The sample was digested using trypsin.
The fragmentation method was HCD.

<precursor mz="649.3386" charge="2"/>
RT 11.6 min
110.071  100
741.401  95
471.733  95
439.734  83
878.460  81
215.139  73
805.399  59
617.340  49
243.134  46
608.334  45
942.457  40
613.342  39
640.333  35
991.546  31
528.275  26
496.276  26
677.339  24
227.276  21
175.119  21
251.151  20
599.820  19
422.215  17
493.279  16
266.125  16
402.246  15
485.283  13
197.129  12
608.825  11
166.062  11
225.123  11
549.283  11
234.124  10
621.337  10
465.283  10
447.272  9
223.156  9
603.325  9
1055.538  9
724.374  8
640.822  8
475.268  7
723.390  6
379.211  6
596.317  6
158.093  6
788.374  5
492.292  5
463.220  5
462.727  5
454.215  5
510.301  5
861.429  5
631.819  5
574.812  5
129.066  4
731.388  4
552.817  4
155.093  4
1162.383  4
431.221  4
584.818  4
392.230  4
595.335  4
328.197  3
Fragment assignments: y1 = 175.119 | y4 = 402.246 | y5 = 549.283 | y6 = 677.339 | y7 = 805.399 | y8 = 942.457 | y8++ = 471.733 | y9 = 1055.538 | y9++ = 528.275 | y10++ = 584.818 | b2 = 243.134 | b4 = 493.279 | b5 = 621.337 | y1-NH3 = 158.093 | y3-NH3 = 328.197 | y5-CH4SO = 485.283 | y6-CH4SO = 613.342 | y7-CH4SO = 741.401 | y7-NH3 = 788.374 | y8-CH4SO = 878.460 | y8-CH4SO++ = 439.734 | y8-NH3++ = 463.220 | y9-CH4SO = 991.546 | y9-CH4SO++ = 496.276 | y10-CH4SO++ = 552.817 | b2-H2O = 225.123 | b4-H2O = 475.268 | b5-H2O = 603.325 | b6-H2O = 731.388 | a2 = 215.139 | a4 = 465.283 | precursor-CH4SO++ = 617.340 | precursor-H2O++ = 640.333 | precursor-NH3++ = 640.822 | internal-IH-CO = 223.156 | internal-IH = 251.151 | internal-HQ = 266.125 | internal-IHQ = 379.211 | internal-IIHQ = 492.292 | imm(H) = 110.071
Candidate peptides:
1) EIIHQQM[Oxidation]GGLR [0.99]
Mods: oxidation on M7 | Calculated mass: 1296.6609 Da | Precursor error: +1.4 ppm | Share of listed intensity explained: 83% | Bonds covered: 8 of 10